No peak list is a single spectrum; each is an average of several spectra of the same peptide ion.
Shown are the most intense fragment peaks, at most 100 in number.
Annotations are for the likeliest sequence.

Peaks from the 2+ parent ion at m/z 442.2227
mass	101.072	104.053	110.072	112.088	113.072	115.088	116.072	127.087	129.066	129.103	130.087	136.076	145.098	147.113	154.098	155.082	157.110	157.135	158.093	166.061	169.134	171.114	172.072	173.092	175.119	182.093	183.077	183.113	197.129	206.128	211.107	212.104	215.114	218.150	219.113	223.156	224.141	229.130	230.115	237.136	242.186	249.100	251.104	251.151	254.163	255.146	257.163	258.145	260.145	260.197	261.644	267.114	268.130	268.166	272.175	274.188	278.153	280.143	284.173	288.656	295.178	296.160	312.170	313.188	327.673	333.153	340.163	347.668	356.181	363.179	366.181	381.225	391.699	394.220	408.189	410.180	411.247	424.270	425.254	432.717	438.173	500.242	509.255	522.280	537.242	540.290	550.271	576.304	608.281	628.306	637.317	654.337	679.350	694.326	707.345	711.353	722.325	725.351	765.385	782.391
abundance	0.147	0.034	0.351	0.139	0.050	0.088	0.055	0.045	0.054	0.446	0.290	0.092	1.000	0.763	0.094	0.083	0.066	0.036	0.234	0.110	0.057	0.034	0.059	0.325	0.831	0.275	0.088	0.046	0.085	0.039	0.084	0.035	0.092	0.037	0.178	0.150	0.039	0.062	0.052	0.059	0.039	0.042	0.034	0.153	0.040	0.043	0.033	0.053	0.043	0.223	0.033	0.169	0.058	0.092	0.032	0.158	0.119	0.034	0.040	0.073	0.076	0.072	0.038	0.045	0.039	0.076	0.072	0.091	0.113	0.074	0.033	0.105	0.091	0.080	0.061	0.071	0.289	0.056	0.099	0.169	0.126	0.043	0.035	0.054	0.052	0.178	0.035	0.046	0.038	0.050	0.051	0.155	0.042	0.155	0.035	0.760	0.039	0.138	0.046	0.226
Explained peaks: 175.12 y(1) +R; 274.19 y(2) +V; 411.25 y(3) +H; 540.29 y(4) +E; 654.34 y(5) +N; 327.67 y(5)++; 711.35 y(6) +G; 356.18 y(6)++; 782.39 y(7) +A; 391.70 y(7)++; 173.09 b(2) +TA; 230.12 b(3) +G; 157.11 y(1)-H2O; 158.09 y(1)-NH3; 257.16 y(2)-NH3; 394.22 y(3)-NH3; 522.28 y(4)-H2O; 261.64 y(4)-H2O++; 694.33 y(6)-NH3; 347.67 y(6)-NH3++; 155.08 b(2)-H2O; 212.10 b(3)-H2O; 145.10 a(2); 101.07 internal AG-CO; 129.07 internal AG; 172.07 internal GN; 237.14 internal HV; 249.10 internal EH-H2O; 267.11 internal EH; 366.18 internal EHV; 438.17 internal GNEH; 110.07 immonium H; 112.09 immonium R-NH3
Peptide matches: {"TAGNEHVR": "99%"}
Molecular formula: C35H58N14O13; Matched intensity: 51%; Protein's organism: Escherichia coli; Residues whose order the peaks leave open: none

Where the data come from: This one is from Escherichia coli. Fragmentation | HCD.